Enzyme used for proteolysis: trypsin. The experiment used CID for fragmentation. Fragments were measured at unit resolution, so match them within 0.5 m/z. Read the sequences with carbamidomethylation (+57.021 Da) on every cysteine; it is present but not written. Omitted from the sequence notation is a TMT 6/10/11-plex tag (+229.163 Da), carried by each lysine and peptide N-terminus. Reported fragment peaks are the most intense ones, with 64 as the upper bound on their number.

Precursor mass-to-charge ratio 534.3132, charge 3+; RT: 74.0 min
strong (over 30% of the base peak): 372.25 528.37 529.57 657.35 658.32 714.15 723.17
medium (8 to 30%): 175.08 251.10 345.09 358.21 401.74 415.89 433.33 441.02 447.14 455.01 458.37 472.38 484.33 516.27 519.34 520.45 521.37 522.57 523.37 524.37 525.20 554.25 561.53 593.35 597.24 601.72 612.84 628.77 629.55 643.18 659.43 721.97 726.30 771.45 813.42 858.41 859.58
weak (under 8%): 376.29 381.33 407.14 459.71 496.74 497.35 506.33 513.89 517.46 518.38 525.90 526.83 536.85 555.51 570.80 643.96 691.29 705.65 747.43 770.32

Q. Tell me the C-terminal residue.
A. Arginine, i.e. R.

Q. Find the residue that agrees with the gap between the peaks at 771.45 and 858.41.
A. The gap equals 86.96 and corresponds to serine (S), which has a residue mass of 87.03.

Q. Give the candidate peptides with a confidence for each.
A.
  DRLESLELQLR (99%)

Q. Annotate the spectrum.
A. 175.08 [y1], 771.45 [y6], 858.41 [y7], 628.77 [y10++], 345.09 [b1], 251.10 [b2++], 372.25 [b4++], 415.89 [b5++], 472.38 [b6++], 536.85 [b7++], 593.35 [b8++], 657.35 [b9++], 714.15 [b10++], 726.30 [b4-NH3], 528.37 [prec-H2O+++], 859.58 [y7 13C]

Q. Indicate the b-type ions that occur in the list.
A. b1, b2, b4, b5, b6, b7, b8, b9 and b10.

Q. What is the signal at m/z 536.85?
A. The signal at m/z 536.85 is annotated b7++: the first 7 residues (DRLESLE), charge 2+.

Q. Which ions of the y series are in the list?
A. y1, y6, y7 and y10.

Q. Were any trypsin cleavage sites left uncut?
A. n = 1; after R2.